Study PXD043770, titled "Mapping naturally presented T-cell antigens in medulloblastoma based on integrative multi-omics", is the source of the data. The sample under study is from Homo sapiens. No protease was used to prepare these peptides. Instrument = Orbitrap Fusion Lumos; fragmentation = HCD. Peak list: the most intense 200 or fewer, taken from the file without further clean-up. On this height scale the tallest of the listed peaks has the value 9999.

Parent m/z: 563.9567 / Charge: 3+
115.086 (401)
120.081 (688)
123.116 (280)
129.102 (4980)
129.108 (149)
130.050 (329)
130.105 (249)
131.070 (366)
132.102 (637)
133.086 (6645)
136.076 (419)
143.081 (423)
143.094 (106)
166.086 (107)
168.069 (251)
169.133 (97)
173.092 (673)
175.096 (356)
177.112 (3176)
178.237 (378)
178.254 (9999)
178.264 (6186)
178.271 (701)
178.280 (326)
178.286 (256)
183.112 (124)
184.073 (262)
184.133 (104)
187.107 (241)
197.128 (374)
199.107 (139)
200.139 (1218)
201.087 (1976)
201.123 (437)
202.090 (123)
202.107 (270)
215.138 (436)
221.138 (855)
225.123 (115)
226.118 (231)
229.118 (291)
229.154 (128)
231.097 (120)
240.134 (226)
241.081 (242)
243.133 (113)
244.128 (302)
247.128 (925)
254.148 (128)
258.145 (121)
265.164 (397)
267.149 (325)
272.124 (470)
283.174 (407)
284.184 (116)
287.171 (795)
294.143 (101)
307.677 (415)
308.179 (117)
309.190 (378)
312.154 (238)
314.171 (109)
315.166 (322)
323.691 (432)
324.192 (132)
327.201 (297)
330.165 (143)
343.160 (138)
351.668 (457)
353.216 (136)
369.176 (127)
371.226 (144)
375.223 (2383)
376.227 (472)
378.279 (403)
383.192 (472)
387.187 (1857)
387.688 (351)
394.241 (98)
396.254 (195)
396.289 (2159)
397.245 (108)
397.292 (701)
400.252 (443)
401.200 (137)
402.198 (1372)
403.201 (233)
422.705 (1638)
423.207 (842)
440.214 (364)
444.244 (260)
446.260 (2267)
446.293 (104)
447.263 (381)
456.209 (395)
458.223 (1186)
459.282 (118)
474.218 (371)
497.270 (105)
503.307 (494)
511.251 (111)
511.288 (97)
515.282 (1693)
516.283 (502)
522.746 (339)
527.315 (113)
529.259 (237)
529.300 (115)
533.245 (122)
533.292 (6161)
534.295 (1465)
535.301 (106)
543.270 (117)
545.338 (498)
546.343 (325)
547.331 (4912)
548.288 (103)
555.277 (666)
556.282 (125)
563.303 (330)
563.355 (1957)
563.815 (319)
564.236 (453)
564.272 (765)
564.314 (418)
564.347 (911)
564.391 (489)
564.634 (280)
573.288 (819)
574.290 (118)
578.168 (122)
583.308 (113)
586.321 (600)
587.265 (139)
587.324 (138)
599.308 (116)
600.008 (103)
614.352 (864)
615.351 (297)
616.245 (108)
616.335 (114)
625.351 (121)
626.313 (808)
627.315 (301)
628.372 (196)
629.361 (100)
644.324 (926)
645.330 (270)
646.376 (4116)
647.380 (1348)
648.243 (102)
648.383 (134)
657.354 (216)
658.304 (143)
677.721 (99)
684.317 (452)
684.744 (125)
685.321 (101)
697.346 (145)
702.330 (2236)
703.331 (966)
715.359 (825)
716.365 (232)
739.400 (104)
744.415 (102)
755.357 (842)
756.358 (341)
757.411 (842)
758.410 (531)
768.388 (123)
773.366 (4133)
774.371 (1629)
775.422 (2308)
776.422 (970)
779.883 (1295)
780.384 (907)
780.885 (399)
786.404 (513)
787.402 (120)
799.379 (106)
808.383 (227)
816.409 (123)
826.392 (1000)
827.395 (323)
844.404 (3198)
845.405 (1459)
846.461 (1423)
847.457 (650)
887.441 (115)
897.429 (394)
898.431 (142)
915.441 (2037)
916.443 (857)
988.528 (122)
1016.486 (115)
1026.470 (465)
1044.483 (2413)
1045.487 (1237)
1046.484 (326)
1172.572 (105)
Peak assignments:
y(5) 533.292
b(7) 773.366
y(6) 646.376
b(8) 844.404
b(10) 1044.483
y(3) 375.223
y(7) 775.422
y(4) 446.260
b(6) 702.330
b(9) 915.441
internal-EA 201.087
b(3) 387.187
y(5)-18 515.282
b(8)(2+) 422.705
b(7) 13C 774.371
y(5) 13C 534.295
b(8) 13C 845.405
y(8) 846.461
internal-SAKD 402.198
y(6) 13C 647.380
b(15)(2+) 779.883
b(10) 13C 1045.487
internal-AK 200.139
b(9)(2+) 458.223
b(8)-18 826.392
y(7) 13C 776.422
b(6) 13C 703.331
y(2) 247.128
b(15)(2+) 13C 780.384
b(9) 13C 916.443
b(8)(2+) 13C 423.207
b(7)-18 755.357
y(7)-18 757.411
b(5) 573.288
internal-SAK 287.171
internal-EA-28 173.092
b(5)-18 555.277
y(8) 13C 847.457
y(1) 132.102
y(7)-18 13C 758.410
y(5)-18 13C 516.283
y(3) 13C 376.227
internal-EAA 272.124
b(10)-18 1026.470
b(6)(2+) 351.668
b(6)-18 684.317
internal-LSAK 400.252
internal-LS 201.123
internal-EL-28 215.138
y(6)(2+) 323.691
internal-AA 143.081
internal-AA-28 115.086
b(15)(2+) 13C2 780.885
b(4)-18 456.209
b(9)-18 897.429
y(4) 13C 447.263
b(4) 474.218
b(7)-18 13C 756.358
b(10)(2+) 522.746
b(1) 130.050
b(10) 13C2 1046.484
y(5)(2+) 267.149
b(8)-18 13C 827.395
internal-AKD 315.166
internal-KD 244.128
y(2)-18 229.118
internal-EKSV 444.244
b(2)-18 241.081
internal-SV 187.107
internal-ELS-18 312.154
internal-SAKD 13C 403.201
y(6)-18 628.372
internal-ELS 330.165
b(9)-18 13C 898.431
internal-EAAA 343.160
internal-AELS 401.200
y(6) 13C2 648.383
y(6)(2+) 13C 324.192
b(3)-18 369.176
b(5)-18 13C 556.282
internal-LS-18 183.112
internal-EA 13C 202.090
a(8) 816.409
y(10) 988.528
y(5)-18(2+) 258.145
a(2) 231.097
b(5) 13C 574.290
a(10) 1016.486
internal-EL-18 225.123
a(9) 887.441
internal-EL 243.133
internal-AEL 314.171
y(5) 13C2 535.301
b(6)-18 13C 685.321
Top candidate: [Acetyl]-SEKSVEAAAELSAKDL (prob. 99%)
Mods: acetylation on the N-terminus
Chemical formula: C71H120N18O29
Precursor mass error: +0.8 ppm
Matched intensity: 54%
Bond coverage: 14 of 15
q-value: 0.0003
From protein: Parathymosin (PTMS, P20962)
Protein positions: 2-17
Taxon: Homo sapiens
Precursor neutral mass: 1688.848 Da
Residues whose order the peaks leave open: E2-K3